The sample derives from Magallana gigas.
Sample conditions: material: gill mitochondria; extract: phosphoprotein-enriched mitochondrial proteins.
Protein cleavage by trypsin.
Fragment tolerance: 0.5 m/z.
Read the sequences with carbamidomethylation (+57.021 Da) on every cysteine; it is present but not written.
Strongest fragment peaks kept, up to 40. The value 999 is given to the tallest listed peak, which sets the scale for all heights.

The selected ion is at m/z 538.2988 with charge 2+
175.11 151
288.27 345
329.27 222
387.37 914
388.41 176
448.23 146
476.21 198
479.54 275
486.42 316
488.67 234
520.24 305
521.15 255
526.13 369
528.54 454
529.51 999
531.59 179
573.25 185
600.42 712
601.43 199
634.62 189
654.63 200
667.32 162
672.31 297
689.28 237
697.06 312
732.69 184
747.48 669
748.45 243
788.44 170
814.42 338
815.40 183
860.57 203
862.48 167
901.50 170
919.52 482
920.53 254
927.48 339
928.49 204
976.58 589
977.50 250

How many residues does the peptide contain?
10 amino acid residues.

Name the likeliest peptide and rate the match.
VGGDFNVVLR
Probability: 99%

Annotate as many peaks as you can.
y1 (175.11); y2 (288.27); y3 (387.37); y4 (486.42); y5 (600.42); y6 (747.48); y7 (862.48); y8 (919.52); y9 (976.58); b4 (329.27); b5 (476.21); b7 (689.28); b8 (788.44); b9 (901.50); b6-NH3 (573.25); b7-NH3 (672.31); a5 (448.23); p-H2O++ (529.51); y3 M+1 (388.41); y5 M+1 (601.43); y6 M+1 (748.45); y8 M+1 (920.53); y9 M+1 (977.50)

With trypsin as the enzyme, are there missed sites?
The peptide contains none.

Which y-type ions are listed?
y1, y2, y3, y4, y5, y6, y7, y8 and y9.